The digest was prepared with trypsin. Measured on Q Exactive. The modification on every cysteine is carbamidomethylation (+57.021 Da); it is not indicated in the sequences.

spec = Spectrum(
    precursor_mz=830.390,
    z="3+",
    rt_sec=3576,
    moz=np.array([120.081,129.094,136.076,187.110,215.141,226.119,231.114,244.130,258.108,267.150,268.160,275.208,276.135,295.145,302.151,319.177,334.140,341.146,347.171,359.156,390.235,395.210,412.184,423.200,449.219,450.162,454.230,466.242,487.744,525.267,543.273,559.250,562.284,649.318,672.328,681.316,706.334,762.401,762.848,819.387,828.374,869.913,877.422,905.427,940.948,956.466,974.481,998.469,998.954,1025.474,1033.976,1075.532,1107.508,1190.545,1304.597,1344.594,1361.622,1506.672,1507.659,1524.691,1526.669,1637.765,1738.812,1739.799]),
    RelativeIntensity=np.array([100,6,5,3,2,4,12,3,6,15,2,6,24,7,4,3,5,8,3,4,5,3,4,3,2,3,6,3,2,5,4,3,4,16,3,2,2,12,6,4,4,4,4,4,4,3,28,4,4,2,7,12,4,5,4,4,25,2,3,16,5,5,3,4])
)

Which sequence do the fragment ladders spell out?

The precursor at m/z 830.390 with charge 3+ has a neutral mass of 2488.148 Da.

For the y series, read from the C-terminus and start from water plus a proton (19.018):
y2 275.208: +256.190 = maybe K + K
y3 390.235: +115.027 = D
y5 562.284: +172.049 = a gap (could be D + G, in either order)
y6 649.318: +87.034 = S
y7 762.401: +113.083 = L/I
y8 877.422: +115.021 = D
y9 974.481: +97.059 = P
y10 1075.532: +101.051 = T
y11 1190.545: +115.013 = D
y12 1304.597: +114.052 = N
y13 1361.622: +57.025 = G
y14 1524.691: +163.069 = Y
y15 1637.765: +113.074 = L/I
y16 1738.812: +101.047 = T
The gap from the last y ion to the whole peptide (MH+) is 750.34, which corresponds to a stretch of undetermined residues

b ladder as read from the N-terminus, with a proton (1.007) as the base:
b? 276.135: +275.128 = a gap (could be F + Q, or K + M(+15.99), in either order)
b? 423.200: +147.065 = F

Between the cleavages of b 423.200 and y 1738.812, by the precursor mass: 328.15 = a stretch of undetermined residues

Putting the steps together: <gap 275.128>F<gap 328.15>TLYGNDTPDLS<gap 172.049>D<gap 256.190>. This is not a full sequence. Each L may be isoleucine.

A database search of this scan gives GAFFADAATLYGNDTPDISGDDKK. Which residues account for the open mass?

275.128: GAF, 275.127 by calculation
328.15: ADAA, 328.138 by calculation
172.049: GD, 172.048 by calculation
256.190: KK, 256.190 by calculation
Peptide mass: 2488.139 Da (calculated).

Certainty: firm, 99%
Labelled peaks: y2 275.208, y3 390.235, y5 562.284, y6 649.318, y7 762.401, y8 877.422, y9 974.481, y9++ 487.744, y10 1075.532, y11 1190.545, y12 1304.597, y13 1361.622, y13++ 681.316, y14 1524.691, y14++ 762.848, y15 1637.765, y15++ 819.387, y16 1738.812, y16++ 869.913, y17++ 905.427, y18++ 940.948, y19++ 998.469, y20++ 1033.976, y21++ 1107.508, b3 276.135, b4 423.200, y3-NH3++ 187.110, y4-H2O++ 244.130, y9-H2O 956.466, y13-NH3 1344.594, y14-H2O 1506.672, y14-NH3 1507.659, y20-NH3++ 1025.474, a4 395.210, int. TL 215.141, int. ADA 258.108, int. FF-CO 267.150, int. FF 295.145, int. FAD 334.140, int. DDK 359.156, int. YGND 450.162, immonium F 120.081, immonium Y 136.076